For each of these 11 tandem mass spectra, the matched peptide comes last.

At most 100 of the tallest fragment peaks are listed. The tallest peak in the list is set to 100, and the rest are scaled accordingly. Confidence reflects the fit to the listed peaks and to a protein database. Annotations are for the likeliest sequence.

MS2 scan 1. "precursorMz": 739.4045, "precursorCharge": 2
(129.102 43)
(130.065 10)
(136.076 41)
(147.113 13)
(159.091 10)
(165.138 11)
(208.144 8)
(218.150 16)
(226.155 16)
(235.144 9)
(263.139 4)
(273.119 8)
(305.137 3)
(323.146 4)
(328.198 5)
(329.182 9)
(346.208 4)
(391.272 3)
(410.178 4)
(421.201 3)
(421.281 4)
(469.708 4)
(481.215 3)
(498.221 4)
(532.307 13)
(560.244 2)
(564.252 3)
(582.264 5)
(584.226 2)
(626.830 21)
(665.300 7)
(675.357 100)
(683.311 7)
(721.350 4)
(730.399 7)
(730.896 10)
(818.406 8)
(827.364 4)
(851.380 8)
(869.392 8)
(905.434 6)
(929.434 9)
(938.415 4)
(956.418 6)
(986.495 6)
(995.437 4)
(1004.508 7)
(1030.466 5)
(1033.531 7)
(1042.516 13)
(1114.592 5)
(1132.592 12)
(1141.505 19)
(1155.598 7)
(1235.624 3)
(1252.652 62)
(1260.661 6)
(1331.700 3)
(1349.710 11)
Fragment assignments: 129.102 y1-H2O, 147.113 y1, 159.091 Imm-W, 218.150 y2, 328.198 y3-H2O, 329.182 y3-NH3, 346.208 y3, 675.357 y11²⁺, 730.399 parent-H2O²⁺, 730.896 parent-NH3²⁺, 1033.531 b8, 1114.592 b9-H2O, 1132.592 b9, 1260.661 b10, 1331.700 b11, 1349.710 y11
Top candidate: KLWSMHLHVQAK [0.85]; or other [0.15]

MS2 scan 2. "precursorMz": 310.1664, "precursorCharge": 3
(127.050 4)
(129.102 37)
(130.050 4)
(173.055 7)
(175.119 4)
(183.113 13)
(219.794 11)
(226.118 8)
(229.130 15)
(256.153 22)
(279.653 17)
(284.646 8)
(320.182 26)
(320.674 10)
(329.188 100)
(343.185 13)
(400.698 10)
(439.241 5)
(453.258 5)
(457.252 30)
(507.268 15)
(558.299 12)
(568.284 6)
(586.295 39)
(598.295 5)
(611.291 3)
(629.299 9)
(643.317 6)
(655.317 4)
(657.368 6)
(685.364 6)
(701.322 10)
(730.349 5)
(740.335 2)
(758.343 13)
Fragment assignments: 175.119 y1, 226.118 b2-H2O, 343.185 y6²⁺, 400.698 y7²⁺, 685.364 y6
Top candidate: KDNIPEGR [0.90]

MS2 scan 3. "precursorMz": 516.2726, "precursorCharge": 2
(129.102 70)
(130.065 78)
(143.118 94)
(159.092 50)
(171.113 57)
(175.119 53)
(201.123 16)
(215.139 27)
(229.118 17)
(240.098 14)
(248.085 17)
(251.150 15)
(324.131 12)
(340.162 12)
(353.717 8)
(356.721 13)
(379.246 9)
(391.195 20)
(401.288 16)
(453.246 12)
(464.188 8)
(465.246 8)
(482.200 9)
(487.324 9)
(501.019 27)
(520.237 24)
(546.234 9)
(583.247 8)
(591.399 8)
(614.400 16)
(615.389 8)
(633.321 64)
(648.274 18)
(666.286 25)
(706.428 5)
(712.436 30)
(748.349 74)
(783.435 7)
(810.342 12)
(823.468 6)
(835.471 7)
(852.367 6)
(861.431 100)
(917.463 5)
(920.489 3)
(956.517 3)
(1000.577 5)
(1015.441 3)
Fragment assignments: 143.118 a2, 171.113 b2, 175.119 y1, 201.123 int(LD-CO), 229.118 int(LD), 391.195 y3, 520.237 y4, 633.321 y5, 748.349 y6, 861.431 y7
Top candidate: AVLDLESER [0.99]

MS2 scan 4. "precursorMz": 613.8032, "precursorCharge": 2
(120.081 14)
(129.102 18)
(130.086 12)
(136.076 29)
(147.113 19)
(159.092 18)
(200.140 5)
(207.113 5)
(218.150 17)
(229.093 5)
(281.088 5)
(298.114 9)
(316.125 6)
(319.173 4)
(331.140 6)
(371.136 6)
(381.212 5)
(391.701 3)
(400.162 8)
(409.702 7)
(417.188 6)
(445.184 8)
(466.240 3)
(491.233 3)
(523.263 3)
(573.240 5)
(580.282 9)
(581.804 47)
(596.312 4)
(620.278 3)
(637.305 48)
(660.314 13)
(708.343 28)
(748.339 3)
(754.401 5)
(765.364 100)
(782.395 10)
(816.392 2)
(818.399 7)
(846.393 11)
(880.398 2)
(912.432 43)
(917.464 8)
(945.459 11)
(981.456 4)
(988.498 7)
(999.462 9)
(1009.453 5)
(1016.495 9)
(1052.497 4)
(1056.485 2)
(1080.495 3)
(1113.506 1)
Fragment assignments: 129.102 y1-H2O, 130.086 y1-NH3, 136.076 Imm-Y, 147.113 y1, 159.092 Imm-W, 200.140 y2-H2O, 218.150 y2, 381.212 y3, 581.804 parent-CH4SO²⁺, 596.312 b6-CH4SO, 660.314 b6, 782.395 b7-CH4SO, 818.399 a7, 846.393 b7, 945.459 b8-CH4SO, 981.456 a8, 1009.453 b8, 1016.495 b9-CH4SO, 1052.497 a9, 1080.495 b9
Top candidate: GREIGM[Oxidation]WYAK [0.90]

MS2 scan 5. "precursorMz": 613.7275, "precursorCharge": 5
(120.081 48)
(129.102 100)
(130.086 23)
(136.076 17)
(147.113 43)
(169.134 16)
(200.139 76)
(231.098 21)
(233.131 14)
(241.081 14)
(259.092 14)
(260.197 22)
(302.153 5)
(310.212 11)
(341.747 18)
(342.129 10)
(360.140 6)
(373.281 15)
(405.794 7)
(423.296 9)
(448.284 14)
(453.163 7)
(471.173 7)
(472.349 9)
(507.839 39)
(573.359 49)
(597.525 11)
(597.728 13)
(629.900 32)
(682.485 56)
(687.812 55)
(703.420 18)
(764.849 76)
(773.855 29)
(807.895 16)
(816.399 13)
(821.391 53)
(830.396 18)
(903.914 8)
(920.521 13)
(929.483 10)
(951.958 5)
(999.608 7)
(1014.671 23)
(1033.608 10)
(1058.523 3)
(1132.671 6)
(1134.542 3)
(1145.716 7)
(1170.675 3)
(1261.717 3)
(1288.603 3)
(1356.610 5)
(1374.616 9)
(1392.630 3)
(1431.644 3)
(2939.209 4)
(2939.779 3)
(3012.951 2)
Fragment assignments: 120.081 Imm-F, 129.102 y1-H2O, 130.086 y1-NH3, 147.113 y1, 231.098 a2, 241.081 b2-H2O, 259.092 b2, 260.197 y2, 302.153 int(LMG), 310.212 int(PLV), 341.747 y6²⁺, 342.129 b3-H2O, 360.140 b3, 373.281 y3, 405.794 y7²⁺, 423.296 int(PLVL), 471.173 b4-H2O, 472.349 y4, 507.839 y9²⁺, 573.359 y10²⁺, 629.900 y11²⁺, 682.485 y6, 687.812 b11-H2O²⁺, 703.420 y12²⁺, 764.849 b13-H2O²⁺, 773.855 b13²⁺, 821.391 b14-H2O²⁺, 830.396 b14²⁺, 903.914 b15²⁺, 1014.671 y9, 1145.716 y10, 1374.616 b11-H2O, 1392.630 b11
Top candidate: EETEELKRFDDPGLM[Oxidation]LMGFKPLVLLK [0.99]

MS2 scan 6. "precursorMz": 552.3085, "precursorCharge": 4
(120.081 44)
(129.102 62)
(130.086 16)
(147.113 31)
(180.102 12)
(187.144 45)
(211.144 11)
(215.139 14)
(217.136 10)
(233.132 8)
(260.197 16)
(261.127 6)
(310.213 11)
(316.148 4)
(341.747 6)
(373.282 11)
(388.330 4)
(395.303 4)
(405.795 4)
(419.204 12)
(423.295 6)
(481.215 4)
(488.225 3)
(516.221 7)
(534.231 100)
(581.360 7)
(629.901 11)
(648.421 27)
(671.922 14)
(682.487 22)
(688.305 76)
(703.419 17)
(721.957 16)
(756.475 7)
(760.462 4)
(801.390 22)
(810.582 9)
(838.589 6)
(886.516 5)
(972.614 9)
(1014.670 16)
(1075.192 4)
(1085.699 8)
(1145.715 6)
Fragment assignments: 120.081 Imm-F, 129.102 y1-H2O, 130.086 y1-NH3, 147.113 y1, 187.144 y3²⁺, 211.144 int(PL), 233.132 int(LM[Oxidation]-CO), 260.197 y2, 261.127 int(LM[Oxidation]), 310.213 int(PLV), 316.148 b5²⁺, 341.747 y6²⁺, 373.282 y3, 405.795 y7²⁺, 419.204 b3, 423.295 int(PLVL), 516.221 b4-H2O, 534.231 b4, 629.901 y11²⁺, 682.487 y6, 688.305 b6, 703.419 y12²⁺, 801.390 b7, 810.582 y7, 1014.670 y9, 1145.715 y10
Top candidate: RFDDPGLM[Oxidation]LMGFKPLVLLK [0.90]; or RFDDPGLMLM[Oxidation]GFKPLVLLK [0.05]
The peaks do not settle the modification site.

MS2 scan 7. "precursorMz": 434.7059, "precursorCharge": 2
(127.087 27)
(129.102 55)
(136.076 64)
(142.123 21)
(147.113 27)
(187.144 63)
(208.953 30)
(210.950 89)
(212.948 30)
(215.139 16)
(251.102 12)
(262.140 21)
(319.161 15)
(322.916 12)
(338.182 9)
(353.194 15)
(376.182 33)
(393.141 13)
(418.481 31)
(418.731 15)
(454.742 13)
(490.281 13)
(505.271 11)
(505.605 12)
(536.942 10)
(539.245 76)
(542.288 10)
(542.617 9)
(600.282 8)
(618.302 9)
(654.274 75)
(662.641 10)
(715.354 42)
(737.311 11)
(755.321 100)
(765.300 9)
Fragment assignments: 129.102 y1-H2O, 136.076 Imm-Y, 147.113 y1, 187.144 a2, 215.139 b2, 262.140 y2, 319.161 y3, 376.182 y4, 393.141 int(DYGG), 539.245 y5, 654.274 y6, 737.311 y7-H2O, 755.321 y7
Top candidate: ITDYGGDK [0.99]

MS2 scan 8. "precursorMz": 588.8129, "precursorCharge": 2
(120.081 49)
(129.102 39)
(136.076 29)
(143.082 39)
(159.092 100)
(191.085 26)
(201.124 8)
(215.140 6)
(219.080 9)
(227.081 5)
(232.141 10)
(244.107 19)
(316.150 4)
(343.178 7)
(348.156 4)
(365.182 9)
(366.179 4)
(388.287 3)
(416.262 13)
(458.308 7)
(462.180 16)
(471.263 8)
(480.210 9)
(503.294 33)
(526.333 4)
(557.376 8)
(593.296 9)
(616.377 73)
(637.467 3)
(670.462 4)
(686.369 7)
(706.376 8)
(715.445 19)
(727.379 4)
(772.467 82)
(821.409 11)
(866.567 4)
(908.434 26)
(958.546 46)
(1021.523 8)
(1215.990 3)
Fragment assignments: 159.092 Imm-W, 191.085 a2, 201.124 int(LS), 219.080 b2, 232.141 y2, 244.107 int(WG), 343.178 int(WGV), 416.262 y4, 462.180 b4, 471.263 y9-NH3²⁺, 503.294 y5, 616.377 y6, 715.445 y7, 772.467 y8, 958.546 y9
Top candidate: SMWGVLSALGR [0.99]

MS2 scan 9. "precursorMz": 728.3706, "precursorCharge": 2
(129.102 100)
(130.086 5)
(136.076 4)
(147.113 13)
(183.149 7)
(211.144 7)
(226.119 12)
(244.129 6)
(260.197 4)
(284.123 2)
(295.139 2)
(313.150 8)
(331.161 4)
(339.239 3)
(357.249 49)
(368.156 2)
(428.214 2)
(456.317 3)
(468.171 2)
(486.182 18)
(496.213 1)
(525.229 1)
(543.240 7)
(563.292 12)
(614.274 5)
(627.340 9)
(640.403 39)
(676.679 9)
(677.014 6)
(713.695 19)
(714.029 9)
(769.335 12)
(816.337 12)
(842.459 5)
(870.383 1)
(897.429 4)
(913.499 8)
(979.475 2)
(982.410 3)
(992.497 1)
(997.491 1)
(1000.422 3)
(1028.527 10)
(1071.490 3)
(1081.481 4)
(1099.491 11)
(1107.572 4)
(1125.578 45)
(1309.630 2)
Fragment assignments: 129.102 y1-H2O, 130.086 y1-NH3, 147.113 y1, 226.119 b2-H2O, 244.129 b2, 313.150 b3-H2O, 331.161 b3, 563.292 y9²⁺, 979.475 y8-H2O, 997.491 y8, 1107.572 y9-H2O, 1125.578 y9, 1309.630 b11
Top candidate: KDSKNLGDQWHK [0.90]

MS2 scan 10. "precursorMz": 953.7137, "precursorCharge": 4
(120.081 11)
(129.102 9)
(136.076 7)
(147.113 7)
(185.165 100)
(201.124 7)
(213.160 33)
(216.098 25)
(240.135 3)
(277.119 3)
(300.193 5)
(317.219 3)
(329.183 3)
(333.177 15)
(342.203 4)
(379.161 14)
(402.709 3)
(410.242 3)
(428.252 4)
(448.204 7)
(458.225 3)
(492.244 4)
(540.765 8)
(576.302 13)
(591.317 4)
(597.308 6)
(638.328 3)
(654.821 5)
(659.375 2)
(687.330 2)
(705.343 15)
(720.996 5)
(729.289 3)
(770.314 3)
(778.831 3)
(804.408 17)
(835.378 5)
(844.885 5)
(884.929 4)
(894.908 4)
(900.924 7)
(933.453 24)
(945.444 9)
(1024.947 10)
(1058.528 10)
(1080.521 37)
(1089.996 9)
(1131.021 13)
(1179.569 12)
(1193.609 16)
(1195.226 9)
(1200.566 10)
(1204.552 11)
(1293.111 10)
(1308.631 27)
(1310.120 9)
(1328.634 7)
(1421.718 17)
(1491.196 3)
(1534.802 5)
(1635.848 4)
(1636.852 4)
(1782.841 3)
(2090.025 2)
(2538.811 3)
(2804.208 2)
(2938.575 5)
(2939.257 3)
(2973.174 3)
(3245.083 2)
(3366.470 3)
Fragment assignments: 120.081 Imm-F, 129.102 y1-H2O, 136.076 Imm-Y, 147.113 y1, 185.165 a2, 201.124 int(IS), 213.160 b2, 216.098 int(SQ), 277.119 int(FE), 300.193 b3, 329.183 int(ISQ), 333.177 y3, 342.203 int(LLD), 379.161 int(SQY), 402.709 y7²⁺, 410.242 b4-H2O, 428.252 b4, 448.204 y4, 458.225 y8-H2O²⁺, 492.244 int(ISQY), 540.765 y9²⁺, 576.302 y5, 591.317 b5, 597.308 y10²⁺, 654.821 y11²⁺, 687.330 y6-H2O, 705.343 y6, 804.408 y7, 933.453 y8, 1080.521 y9, 1131.021 b20-NH3²⁺, 1179.569 b31³⁺, 1193.609 y10, 1200.566 y31³⁺, 1308.631 y11, 1310.120 b23²⁺, 1421.718 y12, 1534.802 y13, 1635.848 y14, 1636.852 y14 iso1
Top candidate: VISQYLQSTHAPTHSDYTM[Oxidation]TLLDLFEVEKDGEK [0.99]

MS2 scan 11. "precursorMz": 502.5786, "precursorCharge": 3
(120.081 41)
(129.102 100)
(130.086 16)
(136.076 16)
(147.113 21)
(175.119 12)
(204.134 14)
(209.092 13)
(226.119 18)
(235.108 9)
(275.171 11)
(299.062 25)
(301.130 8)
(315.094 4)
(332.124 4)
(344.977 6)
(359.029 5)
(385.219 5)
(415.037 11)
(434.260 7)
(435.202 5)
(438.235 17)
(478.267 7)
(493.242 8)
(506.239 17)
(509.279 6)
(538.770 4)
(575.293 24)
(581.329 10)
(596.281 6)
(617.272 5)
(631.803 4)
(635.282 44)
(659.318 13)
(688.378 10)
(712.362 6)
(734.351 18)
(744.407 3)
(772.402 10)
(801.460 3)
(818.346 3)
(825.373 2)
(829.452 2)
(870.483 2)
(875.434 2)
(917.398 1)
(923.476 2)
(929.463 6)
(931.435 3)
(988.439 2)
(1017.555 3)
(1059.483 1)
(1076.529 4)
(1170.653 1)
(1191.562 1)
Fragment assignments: 120.081 Imm-F, 129.102 y1-H2O, 130.086 y1-NH3, 136.076 Imm-Y, 147.113 y1, 204.134 y2, 275.171 y3, 438.235 y4, 575.293 y5, 931.435 b8
Top candidate: M[Oxidation]ELSFGIHHYAGK [0.98]

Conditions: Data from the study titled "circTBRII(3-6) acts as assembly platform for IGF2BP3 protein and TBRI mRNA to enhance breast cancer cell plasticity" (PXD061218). The sample under study is from Homo sapiens. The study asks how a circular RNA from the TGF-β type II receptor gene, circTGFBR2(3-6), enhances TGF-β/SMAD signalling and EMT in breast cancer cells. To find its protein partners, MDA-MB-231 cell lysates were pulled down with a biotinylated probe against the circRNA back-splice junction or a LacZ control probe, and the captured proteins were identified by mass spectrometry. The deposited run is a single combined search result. Protein digestion was performed with trypsin. The instrument was Orbitrap Exploris 480, and the fragmentation method was HCD.